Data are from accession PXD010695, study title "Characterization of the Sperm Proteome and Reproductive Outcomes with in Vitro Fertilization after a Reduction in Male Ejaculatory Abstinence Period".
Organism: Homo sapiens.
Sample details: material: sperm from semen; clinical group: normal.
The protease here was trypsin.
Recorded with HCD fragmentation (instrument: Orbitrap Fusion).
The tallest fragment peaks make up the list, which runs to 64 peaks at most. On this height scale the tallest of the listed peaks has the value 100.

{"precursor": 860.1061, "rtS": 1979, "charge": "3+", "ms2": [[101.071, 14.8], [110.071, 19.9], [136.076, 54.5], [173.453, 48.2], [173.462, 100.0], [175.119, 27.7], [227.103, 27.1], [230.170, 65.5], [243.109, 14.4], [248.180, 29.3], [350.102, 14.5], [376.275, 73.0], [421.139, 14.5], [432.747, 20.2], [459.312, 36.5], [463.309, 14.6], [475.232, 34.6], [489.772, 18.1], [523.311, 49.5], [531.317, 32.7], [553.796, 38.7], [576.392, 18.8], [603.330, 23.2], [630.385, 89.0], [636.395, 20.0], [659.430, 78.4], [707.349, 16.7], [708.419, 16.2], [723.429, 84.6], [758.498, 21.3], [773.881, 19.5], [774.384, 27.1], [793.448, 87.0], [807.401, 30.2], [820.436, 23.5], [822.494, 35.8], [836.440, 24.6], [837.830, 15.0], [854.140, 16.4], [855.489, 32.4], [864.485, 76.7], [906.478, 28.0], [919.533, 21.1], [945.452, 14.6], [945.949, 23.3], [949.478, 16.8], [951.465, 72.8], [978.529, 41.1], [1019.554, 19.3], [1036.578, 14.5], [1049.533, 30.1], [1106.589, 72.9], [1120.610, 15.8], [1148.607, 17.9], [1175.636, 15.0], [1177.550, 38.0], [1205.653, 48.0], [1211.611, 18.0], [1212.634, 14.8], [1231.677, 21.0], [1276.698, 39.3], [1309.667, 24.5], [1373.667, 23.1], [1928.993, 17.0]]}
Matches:
  (tmt)-GLMVYANQVASDMM(ox)VSLM(ox)K(tmt) (45%)
  (tmt)-GLMVYANQVASDM(ox)MVSLM(ox)K(tmt) (40%)
The peaks do not settle the modification site.
Taxon: Homo sapiens
Peak labels for the first candidate: {"b4": 630.385, "b5": 793.448, "y4": 723.429, "y4-CH4SO": 659.430, "b6": 864.485, "y1": 376.275, "b8": 1106.589, "intact tag": 230.170, "imm(Y)": 136.076, "y2": 523.311, "b9": 1205.653, "b7": 978.529, "b10": 1276.698, "y2-CH4SO": 459.312, "y5": 822.494, "b3": 531.317, "y10-CH4SO": 1309.667, "y10": 1373.667, "y5-CH4SO": 758.498, "y3": 636.395, "imm(Q)": 101.071, "y7-CH4SO": 1036.578}